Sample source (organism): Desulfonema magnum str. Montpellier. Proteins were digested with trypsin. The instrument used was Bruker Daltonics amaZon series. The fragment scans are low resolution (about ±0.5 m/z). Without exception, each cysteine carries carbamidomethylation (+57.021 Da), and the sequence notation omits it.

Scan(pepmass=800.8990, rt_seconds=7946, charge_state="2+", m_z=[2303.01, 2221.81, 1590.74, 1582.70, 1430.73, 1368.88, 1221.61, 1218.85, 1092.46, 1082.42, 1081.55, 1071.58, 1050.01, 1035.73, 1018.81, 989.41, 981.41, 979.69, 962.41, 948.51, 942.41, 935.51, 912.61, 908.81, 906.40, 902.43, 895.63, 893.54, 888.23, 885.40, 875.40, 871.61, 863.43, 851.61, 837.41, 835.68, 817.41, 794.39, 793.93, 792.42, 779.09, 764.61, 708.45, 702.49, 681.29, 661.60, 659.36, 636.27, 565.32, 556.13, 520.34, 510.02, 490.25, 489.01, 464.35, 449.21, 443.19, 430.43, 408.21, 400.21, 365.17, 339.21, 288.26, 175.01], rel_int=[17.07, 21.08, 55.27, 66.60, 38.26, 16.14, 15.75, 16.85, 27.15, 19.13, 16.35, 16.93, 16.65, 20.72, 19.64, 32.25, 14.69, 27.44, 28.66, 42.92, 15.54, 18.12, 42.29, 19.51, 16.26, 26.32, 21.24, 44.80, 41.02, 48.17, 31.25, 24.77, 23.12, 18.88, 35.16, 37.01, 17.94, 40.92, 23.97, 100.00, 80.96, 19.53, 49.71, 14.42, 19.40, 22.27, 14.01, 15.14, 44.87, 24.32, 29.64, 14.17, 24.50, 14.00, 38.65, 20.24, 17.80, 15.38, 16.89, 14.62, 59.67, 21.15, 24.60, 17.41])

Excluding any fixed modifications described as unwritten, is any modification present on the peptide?
Modifications to report: none.

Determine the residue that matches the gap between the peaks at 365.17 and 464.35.
gap=99.18; residue=valine (V); residue mass=99.07

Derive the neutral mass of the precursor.
Computed: 1599.783 Da. Method: (m/z − 1.00728) × 2.

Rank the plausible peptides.
LGYSVMSNLATVMSK (99%)

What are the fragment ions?
365.17 → y3
464.35 → y4
520.34 → b5
565.32 → y5
636.27 → y6
863.43 → y8
948.51 → b9-NH3
1081.55 → y10
1430.73 → y13

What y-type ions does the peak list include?
y3, y4, y5, y6, y8, y10 and y13.

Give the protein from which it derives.
Cyclic nucleotide-binding domain-containing protein (dnm_041990, A0A975BM04), residues 125 to 139.

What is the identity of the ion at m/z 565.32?
For m/z 565.32, the assignment is y5: the last 5 residues (TVMSK), charge 1+.